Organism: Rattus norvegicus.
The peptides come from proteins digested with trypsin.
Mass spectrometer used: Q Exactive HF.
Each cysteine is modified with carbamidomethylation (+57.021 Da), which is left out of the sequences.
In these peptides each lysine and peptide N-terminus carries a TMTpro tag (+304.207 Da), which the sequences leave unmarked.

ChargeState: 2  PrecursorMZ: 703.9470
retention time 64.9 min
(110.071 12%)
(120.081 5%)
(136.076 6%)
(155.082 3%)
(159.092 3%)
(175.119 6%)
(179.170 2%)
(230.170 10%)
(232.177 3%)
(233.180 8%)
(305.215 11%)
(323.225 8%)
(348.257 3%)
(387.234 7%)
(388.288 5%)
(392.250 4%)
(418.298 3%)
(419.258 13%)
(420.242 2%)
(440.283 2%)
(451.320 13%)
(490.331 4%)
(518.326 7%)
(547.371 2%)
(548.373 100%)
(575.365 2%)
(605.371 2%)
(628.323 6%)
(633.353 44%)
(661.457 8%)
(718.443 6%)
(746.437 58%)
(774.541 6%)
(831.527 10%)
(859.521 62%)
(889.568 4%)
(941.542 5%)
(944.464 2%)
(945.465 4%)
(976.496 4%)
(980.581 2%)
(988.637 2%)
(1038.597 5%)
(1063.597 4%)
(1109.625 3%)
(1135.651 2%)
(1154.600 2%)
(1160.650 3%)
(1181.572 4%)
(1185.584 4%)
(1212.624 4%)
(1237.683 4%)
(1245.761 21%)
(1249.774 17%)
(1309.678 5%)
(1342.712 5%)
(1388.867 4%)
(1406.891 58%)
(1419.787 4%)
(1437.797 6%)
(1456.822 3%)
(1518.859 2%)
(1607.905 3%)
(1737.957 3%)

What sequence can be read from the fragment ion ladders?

Converting the precursor at m/z 703.9470 (2+) to neutral mass gives 1405.879 Da.

From the C-terminus, the y series, with water plus one proton (19.018) as its origin:
y1 451.320: +432.302 = K(+304.21)
y2 548.373: +97.053 = P
y3 661.457: +113.084 = L/I
y4 774.541: +113.084 = L/I
y5 889.568: +115.027 = D
y6 988.637: +99.069 = V
Subtract the last y ion from the whole peptide (MH+): 418.25 = N with the terminal +304.21

b series, N-terminal end first, starting from the mass of a proton (1.007):
b1 419.258: +418.251 = N with the terminal +304.21
b2 518.326: +99.068 = V
b3 633.353: +115.027 = D
b4 746.437: +113.084 = L/I
b5 859.521: +113.084 = L/I
Delta mass, final b ion to full peptide (MH+ minus water): 529.36 = a gap that fits K(+304.21) + P (order open)

Record: peptide NVDLIPK, matched; mass 1405.879 Da, calculated. Note that the steps do not separate L from I.

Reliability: 0.98
Interpreted peaks:
* 548.373 = y2
* 859.521 = b5
* 746.437 = b4
* 1406.891 = prec
* 633.353 = b3
* 419.258 = b1
* 451.320 = y1
* 305.215 = whole tag
* 831.527 = a5
* 661.457 = y3
* 518.326 = b2
* 718.443 = a4
* 774.541 = y4
* 490.331 = a2
* 889.568 = y5
* 988.637 = y6